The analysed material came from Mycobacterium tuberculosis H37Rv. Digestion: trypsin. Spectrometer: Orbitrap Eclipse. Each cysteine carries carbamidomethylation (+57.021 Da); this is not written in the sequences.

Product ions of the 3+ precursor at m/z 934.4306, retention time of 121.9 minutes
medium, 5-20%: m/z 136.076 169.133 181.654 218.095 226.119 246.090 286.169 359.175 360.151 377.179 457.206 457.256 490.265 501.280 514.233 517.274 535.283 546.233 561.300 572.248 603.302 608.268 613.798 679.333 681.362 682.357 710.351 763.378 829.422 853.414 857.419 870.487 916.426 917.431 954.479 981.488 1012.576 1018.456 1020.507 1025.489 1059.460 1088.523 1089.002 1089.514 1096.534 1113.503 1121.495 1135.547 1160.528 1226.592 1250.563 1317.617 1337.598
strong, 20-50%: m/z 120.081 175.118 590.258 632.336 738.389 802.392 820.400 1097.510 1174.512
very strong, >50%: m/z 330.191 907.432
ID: TGTGYGAPPFDGPVFSDDLSGMAAISDR [99%]
Mass error: +1.8 ppm; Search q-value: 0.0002; Protein's organism: Mycobacterium tuberculosis; Observed mass: 2800.270 Da
Ion assignments: 120.081 (imm. F), 136.076 (imm. Y), 175.118 (y1), 226.119 (int. GAP), 360.151 (y3-NH3), 377.179 (y3), 457.206 (int. PPFD), 490.265 (y4), 514.233 (int. PPFDG), 561.300 (y5), 590.258 (b7-H2O), 608.268 (b7), 632.336 (y6), 763.378 (y7), 802.392 (y8-H2O), 820.400 (y8), 907.432 (y9), 1020.507 (y10), 1089.002 (y21-NH3²⁺), 1097.510 (y21²⁺), 1121.495 (b12), 1135.547 (y11), 1250.563 (y12), 1317.617 (b14), 1337.598 (y13)